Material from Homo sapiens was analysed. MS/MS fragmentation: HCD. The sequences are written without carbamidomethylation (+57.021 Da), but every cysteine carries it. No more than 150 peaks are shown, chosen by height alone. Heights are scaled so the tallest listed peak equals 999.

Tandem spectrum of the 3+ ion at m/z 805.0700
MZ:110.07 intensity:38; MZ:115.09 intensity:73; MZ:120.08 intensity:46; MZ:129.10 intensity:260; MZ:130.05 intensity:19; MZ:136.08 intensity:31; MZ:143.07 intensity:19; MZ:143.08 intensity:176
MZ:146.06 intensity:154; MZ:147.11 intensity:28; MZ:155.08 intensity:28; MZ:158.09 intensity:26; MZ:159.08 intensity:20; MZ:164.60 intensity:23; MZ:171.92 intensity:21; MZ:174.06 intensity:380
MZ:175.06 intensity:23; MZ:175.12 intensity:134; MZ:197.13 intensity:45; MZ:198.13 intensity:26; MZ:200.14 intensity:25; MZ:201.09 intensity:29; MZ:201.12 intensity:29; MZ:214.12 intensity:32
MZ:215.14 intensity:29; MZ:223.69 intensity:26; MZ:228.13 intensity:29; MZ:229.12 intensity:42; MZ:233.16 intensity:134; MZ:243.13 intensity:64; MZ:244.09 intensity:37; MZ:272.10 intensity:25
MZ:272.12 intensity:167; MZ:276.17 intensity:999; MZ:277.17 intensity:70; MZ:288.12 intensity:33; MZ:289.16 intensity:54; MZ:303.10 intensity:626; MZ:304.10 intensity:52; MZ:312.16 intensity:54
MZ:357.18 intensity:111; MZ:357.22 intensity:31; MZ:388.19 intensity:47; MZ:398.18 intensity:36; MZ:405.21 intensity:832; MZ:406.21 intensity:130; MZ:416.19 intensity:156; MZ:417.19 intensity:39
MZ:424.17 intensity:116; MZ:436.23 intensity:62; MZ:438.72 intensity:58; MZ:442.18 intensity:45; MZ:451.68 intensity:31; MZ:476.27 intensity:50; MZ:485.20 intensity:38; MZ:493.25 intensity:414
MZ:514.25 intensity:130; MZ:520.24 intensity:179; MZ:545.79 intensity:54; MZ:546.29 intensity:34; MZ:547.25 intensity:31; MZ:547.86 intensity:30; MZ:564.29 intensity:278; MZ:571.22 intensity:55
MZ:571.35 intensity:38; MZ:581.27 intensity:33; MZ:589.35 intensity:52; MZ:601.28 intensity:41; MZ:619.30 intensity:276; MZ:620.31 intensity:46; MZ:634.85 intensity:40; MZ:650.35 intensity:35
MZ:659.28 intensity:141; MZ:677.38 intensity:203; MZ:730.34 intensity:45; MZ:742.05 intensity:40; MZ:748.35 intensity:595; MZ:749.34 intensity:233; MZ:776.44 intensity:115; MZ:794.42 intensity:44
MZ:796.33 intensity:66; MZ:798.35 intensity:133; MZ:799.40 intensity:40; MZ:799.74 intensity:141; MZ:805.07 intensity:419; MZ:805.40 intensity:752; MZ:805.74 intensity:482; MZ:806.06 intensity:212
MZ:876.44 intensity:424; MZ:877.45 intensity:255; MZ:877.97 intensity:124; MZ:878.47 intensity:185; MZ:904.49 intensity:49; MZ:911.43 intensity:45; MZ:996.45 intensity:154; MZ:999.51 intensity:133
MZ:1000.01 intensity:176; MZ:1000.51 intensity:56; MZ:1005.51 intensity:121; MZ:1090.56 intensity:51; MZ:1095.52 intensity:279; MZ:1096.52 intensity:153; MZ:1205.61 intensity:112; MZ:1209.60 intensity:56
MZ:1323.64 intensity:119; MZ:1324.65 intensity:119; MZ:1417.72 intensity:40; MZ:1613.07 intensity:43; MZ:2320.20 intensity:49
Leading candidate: [Acetyl]-MELNEHSLVIDTLKEVDETR
P(correct): 99%
Modifications: acetylation on the N-terminus
Elemental formula: C102H169N27O38S
Theoretical neutral mass: 2412.1843 Da
Explained intensity: 69%
Source protein: Prefoldin subunit 2 (PFDN2, Q9UHV9)
Position in protein: 49-68
Neutral mass: 2412.188 Da
Residues the ladder does not order: N4-E5, T12-L13
Assigned peaks: {"110.07": "immonium H", "146.06": "a_1", "158.09": "y_1-NH3", "174.06": "b_1", "175.06": "b_1 iso1", "175.12": "y_1", "197.13": "internal TL-H2O", "200.14": "internal LN-CO", "201.12": "internal SL", "215.14": "internal TL", "228.13": "internal LN", "229.12": "internal ID", "243.13": "internal EL", "244.09": "internal NE", "276.17": "y_2", "277.17": "y_2 iso1", "303.10": "b_2", "304.10": "b_2 iso1", "357.18": "internal ELN", "357.22": "internal KEV", "388.19": "a_3", "405.21": "y_3", "406.21": "y_3 iso1", "416.19": "b_3", "417.19": "b_3 iso1", "438.72": "y_7^2", "442.18": "b_7^2", "520.24": "y_4", "545.79": "y_9^2", "546.29": "y_9^2 iso1", "619.30": "y_5", "620.31": "y_5 iso1", "659.28": "b_5", "730.34": "y_6-H2O", "748.35": "y_6", "796.33": "b_6", "799.40": "precursor-NH3^3", "805.07": "precursor^3", "805.40": "precursor^3 iso1", "805.74": "precursor^3 iso2", "876.44": "y_7", "877.45": "y_7 iso1", "877.97": "y_15^2", "878.47": "y_15^2 iso1", "996.45": "b_8", "999.51": "y_17^2", "1000.01": "y_17^2 iso1", "1000.51": "y_17^2 iso2", "1090.56": "y_9", "1095.52": "b_9", "1096.52": "b_9 iso1", "1205.61": "y_10", "1323.64": "b_11", "1324.65": "b_11 iso1"}